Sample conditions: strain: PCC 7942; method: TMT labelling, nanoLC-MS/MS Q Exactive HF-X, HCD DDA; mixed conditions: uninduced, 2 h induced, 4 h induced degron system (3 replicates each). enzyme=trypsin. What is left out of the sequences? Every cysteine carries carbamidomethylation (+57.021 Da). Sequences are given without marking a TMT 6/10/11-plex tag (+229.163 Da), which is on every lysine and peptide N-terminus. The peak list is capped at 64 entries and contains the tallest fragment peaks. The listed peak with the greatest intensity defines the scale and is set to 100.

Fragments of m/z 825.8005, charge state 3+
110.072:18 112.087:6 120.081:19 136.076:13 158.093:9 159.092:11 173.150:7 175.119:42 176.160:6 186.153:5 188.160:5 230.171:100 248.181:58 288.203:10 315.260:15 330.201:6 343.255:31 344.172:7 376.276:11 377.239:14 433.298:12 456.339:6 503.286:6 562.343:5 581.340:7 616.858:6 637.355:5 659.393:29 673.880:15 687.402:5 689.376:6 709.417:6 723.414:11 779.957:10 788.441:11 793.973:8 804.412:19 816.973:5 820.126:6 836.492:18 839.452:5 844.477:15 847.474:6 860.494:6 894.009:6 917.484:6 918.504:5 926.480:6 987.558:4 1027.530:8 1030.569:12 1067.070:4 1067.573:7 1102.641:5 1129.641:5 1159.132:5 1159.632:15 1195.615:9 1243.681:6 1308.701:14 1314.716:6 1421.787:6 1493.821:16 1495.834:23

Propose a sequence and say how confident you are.
  LCSVDKANVLEVSQLWR, probability 0.99

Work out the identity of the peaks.
175.119	y1
788.441	y6
917.484	y7
1030.569	y8
1129.641	y9
1243.681	y10
1314.716	y11
836.492	y12²⁺
1067.070	y16²⁺
343.255	b1
503.286	b2
804.412	b5
581.340	b6²⁺
616.858	b7²⁺
673.880	b8²⁺
723.414	b9²⁺
779.957	b10²⁺
844.477	b11²⁺
894.009	b12²⁺
158.093	y1-NH3
344.172	y2-NH3
315.260	a1
820.126	precursor-NH3³⁺
659.393	internal-SVDK
112.087	imm R-NH3
159.092	imm W
230.171	cleaved tag
1067.573	y16²⁺ M+1

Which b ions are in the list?
b1, b2, b5, b6, b7, b8, b9, b10, b11 and b12.

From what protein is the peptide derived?
3-isopropylmalate dehydrogenase (leuB, Q31N34), residues 189 to 205.